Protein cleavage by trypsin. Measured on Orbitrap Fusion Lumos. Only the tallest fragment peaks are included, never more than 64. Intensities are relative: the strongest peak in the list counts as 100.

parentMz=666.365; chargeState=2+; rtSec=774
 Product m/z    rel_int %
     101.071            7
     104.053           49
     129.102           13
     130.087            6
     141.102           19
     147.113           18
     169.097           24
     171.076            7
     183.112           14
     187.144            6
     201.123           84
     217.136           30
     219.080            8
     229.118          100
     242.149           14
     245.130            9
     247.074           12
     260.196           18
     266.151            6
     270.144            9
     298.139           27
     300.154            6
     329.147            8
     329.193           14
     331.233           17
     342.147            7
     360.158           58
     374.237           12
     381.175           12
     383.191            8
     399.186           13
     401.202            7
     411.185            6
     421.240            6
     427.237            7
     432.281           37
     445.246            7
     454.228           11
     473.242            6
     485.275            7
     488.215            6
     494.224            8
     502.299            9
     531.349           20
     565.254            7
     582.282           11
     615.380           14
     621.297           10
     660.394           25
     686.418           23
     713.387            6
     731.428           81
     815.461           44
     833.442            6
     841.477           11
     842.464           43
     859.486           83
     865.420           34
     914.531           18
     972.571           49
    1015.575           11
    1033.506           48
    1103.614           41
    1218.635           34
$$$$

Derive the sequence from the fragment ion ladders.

Precursor (2+) at m/z 666.365: neutral mass 1330.715 Da.

The y-ion series, read from the C-terminus, with a start of 19.018 (water plus a proton):
y1 147.113: +128.095 = K
y2 260.196: +113.083 = L/I
y3 331.233: +71.037 = A
y4 432.281: +101.048 = T
y5 531.349: +99.068 = V
y6 660.394: +129.045 = E
y7 731.428: +71.034 = A
y8 859.486: +128.058 = Q
y9 972.571: +113.085 = L/I
y10 1103.614: +131.043 = M
y11 1218.635: +115.021 = D
What remains between the final y ion and the whole peptide (MH+)? 113.09 = L/I

b series (read from the N-terminus; start 1.007, a proton):
b2 229.118: +228.111 = a gap that may be D + L/I, or E + V, or M + P (this step gives no order)
b3 360.158: +131.040 = M
b4 473.242: +113.084 = L/I

Result: IDMLQAEVTALK, 1330.717 Da (calculated). Caveat: nothing in these steps tells L from I.

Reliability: very high, 99%
Labelled peaks: 229.118 = b(2) | 201.123 = a(2) | 859.486 = y(8) | 731.428 = y(7) | 360.158 = b(3) | 104.053 = imm(M) | 972.571 = y(9) | 842.464 = y(8)-17 | 1103.614 = y(10) | 432.281 = y(4) | 1218.635 = y(11) | 217.136 = int. ML-28 | 660.394 = y(6) | 531.349 = y(5) | 260.196 = y(2) | 147.113 = y(1) | 331.233 = y(3) | 242.149 = int. LQ | 129.102 = y(1)-18 | 247.074 = int. DM | 841.477 = y(8)-18 | 245.130 = int. ML | 329.147 = int. QAE | 219.080 = int. DM-28 | 342.147 = b(3)-18 | 445.246 = a(4) | 401.202 = int. AEVT | 101.071 = imm(Q) | 300.154 = int. AEV | 130.087 = y(1)-17 | 488.215 = int. DMLQ | 473.242 = b(4) | 421.240 = y(8)-18^2